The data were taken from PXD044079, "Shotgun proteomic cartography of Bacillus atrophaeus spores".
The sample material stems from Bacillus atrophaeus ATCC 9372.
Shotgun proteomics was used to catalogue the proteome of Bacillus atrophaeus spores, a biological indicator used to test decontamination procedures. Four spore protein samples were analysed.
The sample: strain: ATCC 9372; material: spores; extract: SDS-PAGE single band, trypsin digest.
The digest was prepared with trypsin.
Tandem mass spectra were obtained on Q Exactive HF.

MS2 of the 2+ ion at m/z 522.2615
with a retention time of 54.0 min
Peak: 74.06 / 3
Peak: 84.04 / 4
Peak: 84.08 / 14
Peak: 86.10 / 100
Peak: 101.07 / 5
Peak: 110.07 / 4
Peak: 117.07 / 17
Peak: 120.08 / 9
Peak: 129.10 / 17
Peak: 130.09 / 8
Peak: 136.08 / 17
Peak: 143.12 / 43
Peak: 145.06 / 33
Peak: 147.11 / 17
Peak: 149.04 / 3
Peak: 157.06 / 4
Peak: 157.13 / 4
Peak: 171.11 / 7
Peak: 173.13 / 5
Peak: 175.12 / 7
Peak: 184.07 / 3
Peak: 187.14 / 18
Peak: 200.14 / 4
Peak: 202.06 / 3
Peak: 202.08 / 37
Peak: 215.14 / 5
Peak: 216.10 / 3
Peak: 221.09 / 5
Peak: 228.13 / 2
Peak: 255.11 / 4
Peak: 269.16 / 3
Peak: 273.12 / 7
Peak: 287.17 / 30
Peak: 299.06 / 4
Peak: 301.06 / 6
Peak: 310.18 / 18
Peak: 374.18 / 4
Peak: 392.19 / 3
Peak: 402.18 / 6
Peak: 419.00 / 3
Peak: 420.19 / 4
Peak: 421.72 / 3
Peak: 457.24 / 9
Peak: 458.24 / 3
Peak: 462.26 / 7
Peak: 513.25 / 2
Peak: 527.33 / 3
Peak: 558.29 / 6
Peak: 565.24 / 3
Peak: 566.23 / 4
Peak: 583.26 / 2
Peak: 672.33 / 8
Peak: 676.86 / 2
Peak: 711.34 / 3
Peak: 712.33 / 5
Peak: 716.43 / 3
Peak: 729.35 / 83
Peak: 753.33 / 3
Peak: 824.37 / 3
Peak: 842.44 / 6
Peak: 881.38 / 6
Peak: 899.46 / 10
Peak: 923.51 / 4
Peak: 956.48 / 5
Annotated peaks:
| m/z | ion |
|---|---|
| 147.11 | y1 |
| 310.18 | y2 |
| 457.24 | y3 |
| 558.29 | y4 |
| 672.33 | y5 |
| 729.35 | y6 |
| 842.44 | y7 |
| 421.72 | y7(2+) |
| 899.46 | y8 |
| 956.48 | y9 |
| 145.06 | b2 |
| 202.08 | b3 |
| 129.10 | y1-H2O |
| 130.09 | y1-NH3 |
| 711.34 | y6-H2O |
| 712.33 | y6-NH3 |
| 184.07 | b3-H2O |
| 117.07 | a2 |
| 513.25 | parent-H2O(2+) |
| 143.12 | internal GI-CO |
| 171.11 | internal GI |
| 216.10 | internal NT |
| 228.13 | internal GGI |
| 255.11 | internal GNT-H2O |
| 273.12 | internal GNT |
| 420.19 | internal GNTF |
| 74.06 | imm T |
| 84.08 | imm K-NH3 |
| 86.10 | imm L/I |
| 120.08 | imm F |
| 136.08 | imm Y |
Peptide call: SGGIGNTFYK (0.99)
Monoisotopic mass: 1042.5084 Da | Intensity explained: 74% | Protein's organism: Bacillus atrophaeus | Order taken from the database: none